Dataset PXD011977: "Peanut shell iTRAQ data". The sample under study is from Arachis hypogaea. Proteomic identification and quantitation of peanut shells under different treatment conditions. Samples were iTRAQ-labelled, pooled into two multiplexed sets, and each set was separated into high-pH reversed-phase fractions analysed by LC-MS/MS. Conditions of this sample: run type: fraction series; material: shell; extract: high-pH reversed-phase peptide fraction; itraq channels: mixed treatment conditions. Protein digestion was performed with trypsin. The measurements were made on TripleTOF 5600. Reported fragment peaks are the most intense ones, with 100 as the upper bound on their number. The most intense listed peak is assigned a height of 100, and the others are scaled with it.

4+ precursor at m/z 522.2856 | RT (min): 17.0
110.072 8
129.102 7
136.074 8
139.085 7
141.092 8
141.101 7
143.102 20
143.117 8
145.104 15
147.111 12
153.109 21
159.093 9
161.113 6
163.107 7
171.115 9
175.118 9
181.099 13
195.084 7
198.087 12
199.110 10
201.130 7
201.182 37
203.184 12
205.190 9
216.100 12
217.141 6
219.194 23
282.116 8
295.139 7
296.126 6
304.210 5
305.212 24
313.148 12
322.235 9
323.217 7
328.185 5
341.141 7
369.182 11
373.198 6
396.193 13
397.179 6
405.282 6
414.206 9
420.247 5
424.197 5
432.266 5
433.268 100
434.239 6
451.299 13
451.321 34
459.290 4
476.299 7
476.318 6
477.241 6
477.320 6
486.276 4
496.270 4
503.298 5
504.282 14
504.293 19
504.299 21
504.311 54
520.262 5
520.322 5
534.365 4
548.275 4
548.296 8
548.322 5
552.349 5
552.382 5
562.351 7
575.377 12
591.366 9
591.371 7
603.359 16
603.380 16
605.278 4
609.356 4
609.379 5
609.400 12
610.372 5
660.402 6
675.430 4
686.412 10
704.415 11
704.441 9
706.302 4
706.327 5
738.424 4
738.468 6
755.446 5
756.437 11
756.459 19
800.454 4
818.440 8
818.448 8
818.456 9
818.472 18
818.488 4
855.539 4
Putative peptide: [+304.2054]-QAVTNPTNTVFGTK[+304.2054]
P(correct): 0.99
Lower-ranked matches: nothing close
Formula: C78[13C]14H152N24[15N]2O28; Theoretical neutral mass: 2085.1680 Da; Mass error: -26.2 ppm; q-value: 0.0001; Measured neutral mass: 2085.113 Da
Assignments:
305.21  cleaved tag
405.28  a1+
451.32  y1+
476.32  a2+
504.31  b2+
603.38  b3+
686.41  b4-H2O+
756.46  y4+
800.45  b5-H2O+
818.46  y13-H2O++
818.47  b5+